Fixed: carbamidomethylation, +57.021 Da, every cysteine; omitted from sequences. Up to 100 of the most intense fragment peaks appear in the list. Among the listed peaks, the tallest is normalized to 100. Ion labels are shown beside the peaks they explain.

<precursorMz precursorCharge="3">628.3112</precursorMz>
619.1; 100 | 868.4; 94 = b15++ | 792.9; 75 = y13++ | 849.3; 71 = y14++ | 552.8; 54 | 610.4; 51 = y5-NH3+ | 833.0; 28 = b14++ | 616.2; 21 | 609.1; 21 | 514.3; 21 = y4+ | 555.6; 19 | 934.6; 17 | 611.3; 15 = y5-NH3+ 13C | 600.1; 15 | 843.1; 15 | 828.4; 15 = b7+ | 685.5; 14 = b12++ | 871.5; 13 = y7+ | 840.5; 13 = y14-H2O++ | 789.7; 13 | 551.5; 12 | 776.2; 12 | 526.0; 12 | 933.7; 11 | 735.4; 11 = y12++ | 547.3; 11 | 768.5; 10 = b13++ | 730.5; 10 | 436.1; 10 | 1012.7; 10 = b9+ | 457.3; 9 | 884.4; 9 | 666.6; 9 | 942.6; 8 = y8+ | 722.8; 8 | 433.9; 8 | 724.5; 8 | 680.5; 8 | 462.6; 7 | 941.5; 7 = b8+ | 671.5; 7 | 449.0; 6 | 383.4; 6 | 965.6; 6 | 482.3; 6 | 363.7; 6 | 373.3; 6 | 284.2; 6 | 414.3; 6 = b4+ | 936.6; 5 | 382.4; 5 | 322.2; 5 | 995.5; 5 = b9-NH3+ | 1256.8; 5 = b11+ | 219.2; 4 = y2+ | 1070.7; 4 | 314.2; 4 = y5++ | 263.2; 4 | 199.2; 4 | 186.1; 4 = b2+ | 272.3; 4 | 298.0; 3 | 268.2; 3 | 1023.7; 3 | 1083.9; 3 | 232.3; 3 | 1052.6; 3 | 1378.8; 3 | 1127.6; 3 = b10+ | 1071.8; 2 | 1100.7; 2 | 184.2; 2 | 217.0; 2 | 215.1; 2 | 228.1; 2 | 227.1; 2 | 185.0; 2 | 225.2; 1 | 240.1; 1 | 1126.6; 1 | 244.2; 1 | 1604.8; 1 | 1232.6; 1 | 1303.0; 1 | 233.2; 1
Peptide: ANIDYK(+8.01)DIADEIR(+10.01)EAE
Confidence: 99%
Modifications: a heavy SILAC label on K6 and a heavy SILAC label on R13
Formula: C67[13C]12H125N15[15N]6O31
Backbone bonds with an ion: 12 of 15
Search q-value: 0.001

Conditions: Sample species: Staphylococcus aureus subsp. aureus str. Newman. Conditions of this sample: strain: Newman; material: cells; medium: chemically defined medium without methionine; treatment: methionine addition after methionine deprivation; dose: 10 mM methionine. Cleaved with trypsin. Fragment tolerance: 0.5 m/z.